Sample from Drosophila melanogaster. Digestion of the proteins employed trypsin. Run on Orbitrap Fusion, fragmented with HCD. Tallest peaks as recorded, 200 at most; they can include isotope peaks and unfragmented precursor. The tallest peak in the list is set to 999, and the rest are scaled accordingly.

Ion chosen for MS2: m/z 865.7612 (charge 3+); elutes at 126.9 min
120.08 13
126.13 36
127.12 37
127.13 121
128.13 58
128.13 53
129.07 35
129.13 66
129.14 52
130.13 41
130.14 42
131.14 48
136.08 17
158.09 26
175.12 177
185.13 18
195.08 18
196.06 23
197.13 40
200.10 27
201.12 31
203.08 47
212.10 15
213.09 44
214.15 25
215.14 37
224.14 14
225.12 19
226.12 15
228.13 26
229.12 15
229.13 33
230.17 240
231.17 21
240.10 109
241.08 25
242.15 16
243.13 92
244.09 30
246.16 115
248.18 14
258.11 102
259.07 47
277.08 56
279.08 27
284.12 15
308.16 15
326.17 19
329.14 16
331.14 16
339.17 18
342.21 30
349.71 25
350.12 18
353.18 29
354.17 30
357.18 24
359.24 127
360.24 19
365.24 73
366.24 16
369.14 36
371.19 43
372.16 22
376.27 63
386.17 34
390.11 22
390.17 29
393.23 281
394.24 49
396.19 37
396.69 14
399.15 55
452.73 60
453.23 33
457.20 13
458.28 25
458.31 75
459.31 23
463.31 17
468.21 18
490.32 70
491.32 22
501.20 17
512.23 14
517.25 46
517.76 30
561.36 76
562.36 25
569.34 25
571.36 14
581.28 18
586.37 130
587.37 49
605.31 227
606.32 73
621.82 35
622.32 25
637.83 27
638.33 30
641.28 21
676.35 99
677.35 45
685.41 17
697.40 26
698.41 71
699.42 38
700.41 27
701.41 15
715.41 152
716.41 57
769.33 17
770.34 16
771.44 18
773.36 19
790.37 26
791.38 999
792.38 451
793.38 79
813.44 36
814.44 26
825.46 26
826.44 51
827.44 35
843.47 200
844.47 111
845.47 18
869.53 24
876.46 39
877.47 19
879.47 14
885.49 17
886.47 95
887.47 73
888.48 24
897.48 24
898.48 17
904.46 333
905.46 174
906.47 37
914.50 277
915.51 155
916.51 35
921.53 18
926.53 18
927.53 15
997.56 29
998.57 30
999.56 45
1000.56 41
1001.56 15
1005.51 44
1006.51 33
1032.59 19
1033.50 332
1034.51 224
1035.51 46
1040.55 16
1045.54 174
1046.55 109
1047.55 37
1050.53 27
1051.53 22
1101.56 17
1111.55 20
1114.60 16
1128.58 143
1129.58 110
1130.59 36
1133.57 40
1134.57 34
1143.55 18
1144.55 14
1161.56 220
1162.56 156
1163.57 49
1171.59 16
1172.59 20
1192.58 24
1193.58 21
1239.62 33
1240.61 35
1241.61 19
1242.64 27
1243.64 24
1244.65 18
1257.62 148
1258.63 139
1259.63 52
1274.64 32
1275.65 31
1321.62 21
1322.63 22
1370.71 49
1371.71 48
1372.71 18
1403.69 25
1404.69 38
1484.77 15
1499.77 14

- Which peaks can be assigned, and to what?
  791.38 (b5) | 792.38 (b5 M+1) | 904.46 (b6) | 1033.50 (b7) | 393.23 (b1) | 914.50 (y8) | 230.17 (tag ion) | 605.31 (b3) | 1034.51 (b7 M+1) | 1161.56 (b8) | 843.47 (y7) | 175.12 (y1) | 905.46 (b6 M+1) | 1045.54 (y9) | 1162.56 (b8 M+1) | 915.51 (y8 M+1) | 715.41 (y6) | 1257.62 (b9-NH3) | 1128.58 (y10-CH4SO) | 1258.63 (b9-NH3 M+1) | 586.37 (y5) | 359.24 (y3) | 127.13 (tag reporter) | 246.16 (y2) | 844.47 (y7 M+1) | 1129.58 (y10-CH4SO M+1) | 1046.55 (y9 M+1) | 240.10 (internal EQ-H2O) | 258.11 (internal EQ) | 676.35 (b4) | 243.13 (internal LE) | 793.38 (b5 M+2) | 458.31 (y4) | 365.24 (a1) | 606.32 (b3 M+1) | 129.13 (tag reporter) | 128.13 (tag reporter) | 716.41 (y6 M+1) | 277.08 (internal EM[+15.9949]) | 399.15 (internal PDAD) | 128.13 (tag reporter) | 1259.63 (b9-NH3 M+2) | 129.14 (tag reporter) | 826.44 (y7-NH3) | 1370.71 (y12-CH4SO) | 1163.57 (b8 M+2) | 587.37 (y5 M+1) | 394.24 (b1 M+1) | 131.14 (tag reporter) | 1371.71 (y12-CH4SO M+1) | 259.07 (internal EM[+15.9949]-H2O) | 203.08 (internal MA) | 1035.51 (b7 M+2) | 677.35 (b4 M+1) | 1005.51 (a7) | 213.09 (internal PD) | 371.19 (internal LEQ) | 130.14 (tag reporter) | 130.13 (tag reporter) | 1133.57 (a8) | 876.46 (a6) | 1404.69 (b10 M+1) | 127.12 (tag reporter) | 1047.55 (y9 M+2) | 215.14 (internal LE-CO) | 906.47 (b6 M+2) | 1130.59 (y10-CH4SO M+2) | 126.13 (tag reporter) | 916.51 (y8 M+2) | 827.44 (y7-NH3 M+1) | 1134.57 (a8 M+1) | 386.17 (internal QEQ) | 1006.51 (a7 M+1) | 229.13 (y2-NH3) | 1274.64 (b9) | 201.12 (internal DL-CO) | 1275.65 (b9 M+1) | 342.21 (y3-NH3) | 353.18 (internal LEQ-H2O) | 390.17 (internal LEM[+15.9949]) | 200.10 (internal AQ) | 279.08 (internal M[+15.9949]M) | 158.09 (y1-NH3) | 825.46 (y7-H2O) | 697.40 (y6-H2O) | 228.13 (internal QV) | 214.15 (internal QL-CO) | 569.34 (y5-NH3) | 1403.69 (b10) | 1192.58 (y10) | 357.18 (internal EQV) | 897.48 (y8-NH3) | 459.31 (y4 M+1) | 1322.63 (y11 M+1) | 372.16 (internal LEM[+15.9949]-H2O) | 231.17 (tag ion M+1) | 641.28 (internal PDADLE) | 1321.62 (y11) | 1193.58 (y10 M+1) | 773.36 (b5-H2O) | 360.24 (y3 M+1) | 877.47 (a6 M+1) | 225.12 (internal LE-H2O) | 845.47 (y7 M+2) | 350.12 (internal M[+15.9949]MA) | 1372.71 (y12-CH4SO M+2) | 185.13 (internal LA) | 1143.55 (b8-H2O) | 339.17 (internal EQV-H2O) | 136.08 (Y immonium) | 898.48 (y8-NH3 M+1) | 242.15 (internal QL) | 331.14 (internal MAQ) | 366.24 (a1 M+1) | 329.14 (internal AQE) | 284.12 (internal PDA) | 229.12 (internal DL) | 1144.55 (b8-H2O M+1) | 512.23 (internal PDADL) | 457.20 (internal AQEQ)

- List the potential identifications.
  1. [+229.1629]-YPDADLEQLEM[+15.9949]MAQEQVLAR: 98%

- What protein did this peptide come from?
  Sodium/calcium exchanger Calx (Calx, Q9VDG5), residues 370 to 389.